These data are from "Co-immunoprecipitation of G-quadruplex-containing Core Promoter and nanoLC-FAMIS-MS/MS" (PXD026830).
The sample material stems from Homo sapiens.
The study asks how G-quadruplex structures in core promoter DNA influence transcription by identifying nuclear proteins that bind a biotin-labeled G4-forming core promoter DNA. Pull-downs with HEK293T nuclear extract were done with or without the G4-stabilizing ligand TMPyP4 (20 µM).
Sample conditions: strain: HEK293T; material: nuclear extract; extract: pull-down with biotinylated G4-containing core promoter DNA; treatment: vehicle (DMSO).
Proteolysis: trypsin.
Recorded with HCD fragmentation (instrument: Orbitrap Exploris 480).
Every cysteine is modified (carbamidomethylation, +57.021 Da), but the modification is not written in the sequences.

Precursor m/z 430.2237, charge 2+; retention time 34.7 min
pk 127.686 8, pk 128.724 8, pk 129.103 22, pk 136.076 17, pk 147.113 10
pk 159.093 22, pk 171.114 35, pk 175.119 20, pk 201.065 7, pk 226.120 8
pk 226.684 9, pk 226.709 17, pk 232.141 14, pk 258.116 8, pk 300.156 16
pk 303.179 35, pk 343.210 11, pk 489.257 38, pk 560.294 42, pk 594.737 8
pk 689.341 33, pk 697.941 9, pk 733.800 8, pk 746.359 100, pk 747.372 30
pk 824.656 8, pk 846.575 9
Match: LGEAWAGR (99%)
PTMs: none | Explained intensity: 64% | Bonds covered: 7 of 7 | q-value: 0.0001 | From protein: TATA box-binding protein-associated factor RNA polymerase I subunit C (TAF1C, Q15572) | Protein's organism: Homo sapiens | Stretches of unproven order: none
Marked peaks:
- 159.093: imm. W
- 171.114: b2
- 175.119: y1
- 232.141: y2
- 300.156: b3
- 303.179: y3
- 489.257: y4
- 560.294: y5
- 689.341: y6
- 746.359: y7